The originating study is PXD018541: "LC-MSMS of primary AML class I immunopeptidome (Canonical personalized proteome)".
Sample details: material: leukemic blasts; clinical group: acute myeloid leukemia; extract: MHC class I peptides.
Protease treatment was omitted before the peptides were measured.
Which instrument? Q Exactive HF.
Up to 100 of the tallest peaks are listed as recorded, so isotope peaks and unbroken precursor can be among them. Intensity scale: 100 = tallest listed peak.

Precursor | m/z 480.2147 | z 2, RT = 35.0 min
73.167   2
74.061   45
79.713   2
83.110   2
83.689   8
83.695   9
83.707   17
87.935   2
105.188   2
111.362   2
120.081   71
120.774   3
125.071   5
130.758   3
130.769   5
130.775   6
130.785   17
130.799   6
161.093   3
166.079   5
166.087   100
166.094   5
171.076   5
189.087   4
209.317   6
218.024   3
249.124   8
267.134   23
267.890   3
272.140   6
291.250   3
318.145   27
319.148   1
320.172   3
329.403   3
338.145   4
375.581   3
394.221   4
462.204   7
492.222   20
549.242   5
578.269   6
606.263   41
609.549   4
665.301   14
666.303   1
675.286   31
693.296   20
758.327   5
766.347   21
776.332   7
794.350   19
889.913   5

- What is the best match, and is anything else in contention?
  RYGDGGSTF
Confidence: confident

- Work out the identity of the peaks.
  [(166.087, "y1"), (267.134, "y2"), (320.172, "b2"), (492.222, "b4"), (549.242, "b5"), (606.263, "b6"), (693.296, "b7"), (794.350, "b8"), (249.124, "y2-H2O"), (675.286, "b7-H2O"), (338.145, "b7-H2O²⁺"), (776.332, "b8-H2O"), (578.269, "a6"), (665.301, "a7"), (766.347, "a8"), (161.093, "ST-CO internal"), (171.076, "ST-H2O internal"), (189.087, "ST internal"), (74.061, "T immonium"), (120.081, "F immonium"), (666.303, "a7 iso1")]